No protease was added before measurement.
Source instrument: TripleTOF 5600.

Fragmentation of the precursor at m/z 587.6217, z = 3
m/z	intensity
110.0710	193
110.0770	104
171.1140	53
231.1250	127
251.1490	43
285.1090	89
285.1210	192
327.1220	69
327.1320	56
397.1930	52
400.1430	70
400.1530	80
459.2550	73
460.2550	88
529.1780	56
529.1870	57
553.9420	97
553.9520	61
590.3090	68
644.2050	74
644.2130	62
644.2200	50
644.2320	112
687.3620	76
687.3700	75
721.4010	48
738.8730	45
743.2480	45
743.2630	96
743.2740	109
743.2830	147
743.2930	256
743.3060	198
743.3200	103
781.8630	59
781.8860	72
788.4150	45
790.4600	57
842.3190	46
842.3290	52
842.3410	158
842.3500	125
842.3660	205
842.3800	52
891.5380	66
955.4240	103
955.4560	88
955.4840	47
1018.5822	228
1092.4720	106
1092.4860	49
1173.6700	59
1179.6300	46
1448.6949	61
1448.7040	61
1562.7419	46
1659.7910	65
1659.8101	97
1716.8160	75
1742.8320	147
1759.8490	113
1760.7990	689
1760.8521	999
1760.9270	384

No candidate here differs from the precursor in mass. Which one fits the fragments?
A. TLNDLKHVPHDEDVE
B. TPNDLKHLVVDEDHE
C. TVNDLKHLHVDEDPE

Answer: B
Per candidate, the matched b and y ions number 3 for A, 15 for B and 1 for C.

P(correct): 99%
Assigned peaks: y2 (285.12); y3 (400.14); y4 (529.19); y5 (644.21); y6 (743.28); y7 (842.35); y8 (955.42); y9 (1092.49); y12 (1448.70); y13 (1562.74); y13^2 (781.89); y14 (1659.79); y14^3 (553.94); b8^2 (460.26); b9 (1018.58); b13^2 (738.87); b7-18 (788.42); a2 (171.11); p (1760.85); int(PND) (327.13); imm(H) (110.07)